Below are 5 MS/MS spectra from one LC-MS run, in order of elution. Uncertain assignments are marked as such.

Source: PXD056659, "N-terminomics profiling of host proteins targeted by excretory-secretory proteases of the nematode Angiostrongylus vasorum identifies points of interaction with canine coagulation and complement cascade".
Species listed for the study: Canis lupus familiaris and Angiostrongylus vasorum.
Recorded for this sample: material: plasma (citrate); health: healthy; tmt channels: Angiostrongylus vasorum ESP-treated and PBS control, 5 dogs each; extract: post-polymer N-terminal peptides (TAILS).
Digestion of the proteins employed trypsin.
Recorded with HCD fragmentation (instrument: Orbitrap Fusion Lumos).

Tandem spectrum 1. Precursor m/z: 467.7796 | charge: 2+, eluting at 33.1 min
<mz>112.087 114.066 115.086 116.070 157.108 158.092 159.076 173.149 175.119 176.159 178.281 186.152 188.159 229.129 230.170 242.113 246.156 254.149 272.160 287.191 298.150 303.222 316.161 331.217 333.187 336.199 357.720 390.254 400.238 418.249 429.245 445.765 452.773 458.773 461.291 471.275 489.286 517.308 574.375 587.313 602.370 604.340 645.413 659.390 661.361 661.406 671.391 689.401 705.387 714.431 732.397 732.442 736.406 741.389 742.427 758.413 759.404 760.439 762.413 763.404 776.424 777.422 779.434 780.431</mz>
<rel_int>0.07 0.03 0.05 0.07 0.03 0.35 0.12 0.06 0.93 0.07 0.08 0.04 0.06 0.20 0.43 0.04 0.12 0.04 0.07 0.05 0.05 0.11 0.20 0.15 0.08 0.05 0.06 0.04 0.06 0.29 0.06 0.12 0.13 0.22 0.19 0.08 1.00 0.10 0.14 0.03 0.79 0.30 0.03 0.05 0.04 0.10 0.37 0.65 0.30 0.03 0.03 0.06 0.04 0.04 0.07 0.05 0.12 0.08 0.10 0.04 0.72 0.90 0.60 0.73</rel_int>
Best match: (+229.16)-TSALSAR
Estimated confidence: 0.99
Share of listed intensity explained: 61%; Observed mass: 933.545 Da; Order not fixed by the main ion series: none
Peak assignments: 175.119 y1, 246.156 y2, 333.187 y3, 517.308 y5, 604.340 y6, 331.217 b1, 418.249 b2, 489.286 b3, 602.370 b4, 689.401 b5, 760.439 b6, 157.108 y1-H2O, 158.092 y1-NH3, 229.129 y2-NH3, 316.161 y3-NH3, 429.245 y4-NH3, 587.313 y6-NH3, 400.238 b2-H2O, 471.275 b3-H2O, 671.391 b5-H2O, 742.427 b6-H2O, 303.222 a1, 390.254 a2, 461.291 a3, 574.375 a4, 661.406 a5, 732.442 a6, 458.773 precursor-H2O++, 159.076 internal-SA, 254.149 internal-SAL-H2O, 272.160 internal-SAL, 112.087 imm. R-NH3, 230.170 whole tag

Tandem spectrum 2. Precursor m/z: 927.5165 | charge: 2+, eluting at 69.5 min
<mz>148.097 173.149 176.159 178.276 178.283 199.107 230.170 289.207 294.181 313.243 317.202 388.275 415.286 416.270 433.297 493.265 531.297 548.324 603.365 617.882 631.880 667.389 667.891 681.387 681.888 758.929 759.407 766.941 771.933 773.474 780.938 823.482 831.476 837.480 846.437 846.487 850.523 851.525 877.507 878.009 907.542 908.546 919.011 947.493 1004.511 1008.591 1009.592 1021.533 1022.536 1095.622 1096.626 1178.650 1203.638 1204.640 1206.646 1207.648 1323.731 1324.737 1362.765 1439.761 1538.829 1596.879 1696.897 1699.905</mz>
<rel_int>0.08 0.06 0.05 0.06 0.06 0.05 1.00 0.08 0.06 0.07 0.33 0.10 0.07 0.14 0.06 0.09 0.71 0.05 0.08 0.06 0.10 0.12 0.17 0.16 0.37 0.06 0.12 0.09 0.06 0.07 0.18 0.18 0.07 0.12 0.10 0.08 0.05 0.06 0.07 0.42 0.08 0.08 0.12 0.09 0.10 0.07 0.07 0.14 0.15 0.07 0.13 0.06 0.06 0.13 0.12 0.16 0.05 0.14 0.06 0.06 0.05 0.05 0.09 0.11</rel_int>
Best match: (+229.16)-SVDK(+100.02)STGK(+229.16)PTLY
Estimated confidence: 0.90
Share of listed intensity explained: 45%; Observed mass: 1853.018 Da; Order not fixed by the main ion series: P9-Y12
Peak assignments: 493.265 y4, 850.523 y5, 907.542 y6, 1008.591 y7, 1095.622 y8, 1323.731 y9, 317.202 b1, 416.270 b2, 531.297 b3, 759.407 b4, 846.437 b5, 947.493 b6, 1004.511 b7, 681.387 b8++, 289.207 a1, 388.275 a2, 919.011 precursor-NH3++, 603.365 internal-STGK(+229.16), 230.170 whole tag, 908.546 y6 M+1, 1009.592 y7 M+1

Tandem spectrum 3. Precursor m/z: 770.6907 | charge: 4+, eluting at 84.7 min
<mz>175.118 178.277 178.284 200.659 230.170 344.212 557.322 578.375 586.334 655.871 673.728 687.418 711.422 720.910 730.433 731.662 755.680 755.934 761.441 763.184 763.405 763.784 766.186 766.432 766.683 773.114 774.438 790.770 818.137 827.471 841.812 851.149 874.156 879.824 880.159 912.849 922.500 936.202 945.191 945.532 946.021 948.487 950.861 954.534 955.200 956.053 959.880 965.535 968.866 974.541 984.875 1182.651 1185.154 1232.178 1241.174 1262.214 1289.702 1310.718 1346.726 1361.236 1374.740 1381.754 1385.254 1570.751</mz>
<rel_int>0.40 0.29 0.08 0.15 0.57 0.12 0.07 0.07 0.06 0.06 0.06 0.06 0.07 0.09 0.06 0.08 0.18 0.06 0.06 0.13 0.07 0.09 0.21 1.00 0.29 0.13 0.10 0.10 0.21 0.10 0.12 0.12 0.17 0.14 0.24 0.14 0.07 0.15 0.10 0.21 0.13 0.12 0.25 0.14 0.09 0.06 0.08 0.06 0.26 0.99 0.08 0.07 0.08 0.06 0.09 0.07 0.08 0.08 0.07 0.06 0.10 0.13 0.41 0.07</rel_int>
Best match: (+229.16)-NVNFQK(+229.16)AIHEK(+229.16)LGQYASPVAR + a sodium ion in place of a proton (+21.982 Da) (site open)
Estimated confidence: 0.90
Observed mass: 3078.734 Da
Peak assignments: 175.118 y1, 763.405 y7, 948.487 y9, 946.021 y15++, 1262.214 y18++, 841.812 y18+++, 879.824 y19+++, 912.849 y20+++, 344.212 b1, 557.322 b3, 687.418 b8++, 673.728 b11+++, 711.422 b12+++, 730.433 b13+++, 773.114 b14+++, 827.471 b15+++, 851.149 b16+++, 880.159 b17+++, 945.532 b19+++, 1232.178 b15-NH3++, 766.186 precursor-H2O++++, 766.432 precursor-NH3++++, 230.170 whole tag, 766.683 precursor-NH3++++ M+1

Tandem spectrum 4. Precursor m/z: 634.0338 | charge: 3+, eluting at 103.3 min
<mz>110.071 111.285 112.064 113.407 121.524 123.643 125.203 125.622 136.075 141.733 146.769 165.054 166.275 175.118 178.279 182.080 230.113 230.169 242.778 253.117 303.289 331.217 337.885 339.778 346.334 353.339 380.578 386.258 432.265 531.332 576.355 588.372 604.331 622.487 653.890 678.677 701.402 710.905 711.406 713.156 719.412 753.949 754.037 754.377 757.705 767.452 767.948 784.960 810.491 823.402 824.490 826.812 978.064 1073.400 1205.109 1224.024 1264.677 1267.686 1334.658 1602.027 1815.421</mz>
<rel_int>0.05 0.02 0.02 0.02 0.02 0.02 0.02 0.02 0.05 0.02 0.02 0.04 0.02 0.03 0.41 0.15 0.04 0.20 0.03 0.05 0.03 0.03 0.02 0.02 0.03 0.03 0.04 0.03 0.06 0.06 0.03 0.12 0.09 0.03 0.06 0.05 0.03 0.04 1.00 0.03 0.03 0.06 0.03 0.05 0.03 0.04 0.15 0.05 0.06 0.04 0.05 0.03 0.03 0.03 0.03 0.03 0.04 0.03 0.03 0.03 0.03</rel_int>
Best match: (+229.16)-TTVSTVK(+229.16)MDILAY
Estimated confidence: 0.99
Share of listed intensity explained: 54%; Observed mass: 1899.080 Da; Order not fixed by the main ion series: S4-T5, V6-K7
Peak assignments: 182.080 y1, 253.117 y2, 331.217 b1, 432.265 b2, 531.332 b3, 719.412 b5, 588.372 b7++, 653.890 b8++, 711.406 b9++, 767.948 b10++, 824.490 b11++, 701.402 b5-H2O, 604.331 internal-K(+229.16)MD, 136.075 imm. Y, 230.169 whole tag

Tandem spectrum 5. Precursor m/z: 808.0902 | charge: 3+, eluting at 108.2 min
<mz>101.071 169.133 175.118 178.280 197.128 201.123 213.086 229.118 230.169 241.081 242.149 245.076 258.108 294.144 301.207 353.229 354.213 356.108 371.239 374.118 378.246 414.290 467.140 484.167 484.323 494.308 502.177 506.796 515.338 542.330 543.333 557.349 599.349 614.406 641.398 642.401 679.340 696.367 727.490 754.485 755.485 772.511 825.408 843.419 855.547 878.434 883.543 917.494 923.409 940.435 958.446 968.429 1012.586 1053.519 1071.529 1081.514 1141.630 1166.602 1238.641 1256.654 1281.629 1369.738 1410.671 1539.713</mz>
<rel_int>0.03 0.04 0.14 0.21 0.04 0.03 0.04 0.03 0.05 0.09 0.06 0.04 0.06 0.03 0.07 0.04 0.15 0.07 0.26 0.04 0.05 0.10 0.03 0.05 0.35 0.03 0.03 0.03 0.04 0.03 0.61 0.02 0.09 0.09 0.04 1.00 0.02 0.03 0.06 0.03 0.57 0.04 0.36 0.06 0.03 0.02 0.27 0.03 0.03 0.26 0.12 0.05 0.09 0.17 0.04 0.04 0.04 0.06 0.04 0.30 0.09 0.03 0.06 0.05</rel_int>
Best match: no confident match
Observed mass: 2421.249 Da